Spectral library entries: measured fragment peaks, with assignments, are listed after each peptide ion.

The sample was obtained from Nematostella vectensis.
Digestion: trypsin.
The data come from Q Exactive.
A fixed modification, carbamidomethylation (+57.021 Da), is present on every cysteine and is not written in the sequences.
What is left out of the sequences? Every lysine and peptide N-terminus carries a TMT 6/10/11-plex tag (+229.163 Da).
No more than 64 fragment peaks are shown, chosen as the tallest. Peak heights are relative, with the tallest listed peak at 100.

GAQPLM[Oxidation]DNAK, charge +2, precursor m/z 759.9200
112.0869 2
140.0466 2
158.0917 1
158.1357 2
175.1183 4
176.1590 5
188.1590 2
230.1694 22 intact tag
259.1958 1 a1
287.1905 5 b1
330.2324 4 a2
358.2274 10 b2
375.2521 2
376.2744 7 y1
388.2379 1
416.2326 5
442.2401 1
447.3114 4 y2
458.2914 9 a3
477.3232 2
485.2822 1
486.2857 23 b3
501.3220 2
515.3008 1
534.2611 3
561.3538 12 y3
572.3229 4
586.2926 4
657.3683 2
657.4116 1
668.4271 4 a5
676.3810 4 y4
685.4050 6
692.8814 5
696.4200 4 b5
701.3183 2
718.9149 2
719.4060 5
742.4820 2
752.4066 5
779.4616 1 b6-CH4SO
796.4231 2
796.7557 2
812.4240 2
833.3689 4
840.4724 2
872.5012 2 y6-CH4SO
894.4841 7 b7-CH4SO
969.5533 16 y7-CH4SO
1004.4791 3
1008.5260 2 b8-CH4SO
1033.5522 3 y7
1079.5662 1 b9-CH4SO
1097.5927 2
1103.5458 3
1225.6719 3
1279.6841 2
1289.6010 2
1296.7054 6
1297.7043 19
1360.6311 7
1382.8148 1
1454.8312 100
1500.7479 2
Match probability: 0.99